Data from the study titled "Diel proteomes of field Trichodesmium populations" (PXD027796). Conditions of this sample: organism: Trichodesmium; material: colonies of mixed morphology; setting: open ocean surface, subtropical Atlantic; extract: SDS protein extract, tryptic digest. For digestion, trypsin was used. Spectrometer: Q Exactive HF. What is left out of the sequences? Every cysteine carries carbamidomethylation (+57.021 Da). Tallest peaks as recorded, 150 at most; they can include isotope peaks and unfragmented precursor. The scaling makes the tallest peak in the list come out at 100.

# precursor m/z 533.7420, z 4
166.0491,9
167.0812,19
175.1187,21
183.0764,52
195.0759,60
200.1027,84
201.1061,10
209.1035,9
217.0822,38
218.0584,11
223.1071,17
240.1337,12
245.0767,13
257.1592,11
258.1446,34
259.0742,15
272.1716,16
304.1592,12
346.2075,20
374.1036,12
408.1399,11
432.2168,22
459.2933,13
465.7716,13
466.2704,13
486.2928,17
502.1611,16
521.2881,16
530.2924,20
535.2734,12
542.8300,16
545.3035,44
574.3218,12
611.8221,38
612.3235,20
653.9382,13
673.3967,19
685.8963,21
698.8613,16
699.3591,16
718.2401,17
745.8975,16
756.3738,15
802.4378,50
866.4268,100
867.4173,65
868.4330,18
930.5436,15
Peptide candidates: none found
Neutral mass: 2130.939 Da